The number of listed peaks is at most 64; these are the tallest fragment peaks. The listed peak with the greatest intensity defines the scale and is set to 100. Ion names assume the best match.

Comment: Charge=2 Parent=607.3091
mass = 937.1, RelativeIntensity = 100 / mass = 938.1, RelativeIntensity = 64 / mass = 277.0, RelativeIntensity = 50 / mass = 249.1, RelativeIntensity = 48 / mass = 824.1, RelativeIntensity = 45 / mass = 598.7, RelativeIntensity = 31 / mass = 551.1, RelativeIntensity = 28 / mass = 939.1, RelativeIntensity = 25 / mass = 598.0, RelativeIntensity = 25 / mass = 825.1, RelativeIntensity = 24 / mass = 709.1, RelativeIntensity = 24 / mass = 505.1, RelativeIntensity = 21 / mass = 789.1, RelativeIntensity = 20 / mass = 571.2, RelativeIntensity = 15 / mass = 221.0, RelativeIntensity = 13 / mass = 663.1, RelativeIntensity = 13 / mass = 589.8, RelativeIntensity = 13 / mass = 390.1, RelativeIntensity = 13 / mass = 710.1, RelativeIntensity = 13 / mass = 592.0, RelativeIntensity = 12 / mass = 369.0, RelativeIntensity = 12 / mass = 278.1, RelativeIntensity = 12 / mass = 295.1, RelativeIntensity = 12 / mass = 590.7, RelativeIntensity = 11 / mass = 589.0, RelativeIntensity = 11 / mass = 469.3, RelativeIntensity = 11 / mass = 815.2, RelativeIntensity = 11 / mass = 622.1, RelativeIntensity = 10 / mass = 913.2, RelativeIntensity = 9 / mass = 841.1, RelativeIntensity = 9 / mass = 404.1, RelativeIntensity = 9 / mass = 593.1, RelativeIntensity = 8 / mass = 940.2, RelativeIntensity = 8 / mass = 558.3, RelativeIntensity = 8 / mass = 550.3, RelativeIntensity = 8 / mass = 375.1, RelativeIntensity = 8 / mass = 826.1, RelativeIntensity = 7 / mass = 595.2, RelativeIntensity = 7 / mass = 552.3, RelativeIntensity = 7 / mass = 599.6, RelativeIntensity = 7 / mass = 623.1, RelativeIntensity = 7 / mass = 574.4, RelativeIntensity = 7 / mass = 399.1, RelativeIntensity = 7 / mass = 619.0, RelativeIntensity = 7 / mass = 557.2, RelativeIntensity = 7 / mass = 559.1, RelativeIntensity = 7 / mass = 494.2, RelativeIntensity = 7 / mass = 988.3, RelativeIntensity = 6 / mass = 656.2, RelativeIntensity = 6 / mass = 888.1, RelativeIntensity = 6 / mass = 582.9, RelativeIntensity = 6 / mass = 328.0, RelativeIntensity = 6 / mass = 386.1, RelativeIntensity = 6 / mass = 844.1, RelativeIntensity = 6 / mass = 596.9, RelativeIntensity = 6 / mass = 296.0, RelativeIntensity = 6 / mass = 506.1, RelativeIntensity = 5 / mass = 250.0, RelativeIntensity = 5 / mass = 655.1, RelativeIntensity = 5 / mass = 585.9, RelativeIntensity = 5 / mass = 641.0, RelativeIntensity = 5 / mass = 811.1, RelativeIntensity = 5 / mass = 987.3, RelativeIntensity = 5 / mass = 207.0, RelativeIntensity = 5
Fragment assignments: y3 = 404.1; y4 = 551.1; y5 = 622.1; y6 = 709.1; y7 = 824.1; y8 = 937.1; y8^2 = 469.3; b2 = 277.0; b3 = 390.1; b4 = 505.1; b5 = 592.0; b6 = 663.1; y3-18 = 386.1; a2 = 249.1; precursor-18^2 = 598.0; b4+i = 506.1; y4+i = 552.3; y6+i = 710.1; y7+i = 825.1; y8+i = 938.1
Best hit: LYLDSAFEQK, firm, 99%
PTMs: none | Formula: C56H84N12O18 | Calculated monoisotopic mass: 1212.6027 Da | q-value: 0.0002 | Stretches of unproven order: L1-Y2, E8-K10

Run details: Digest: trypsin. Fragmented by CID. The fragment scans are low resolution (about ±0.5 m/z).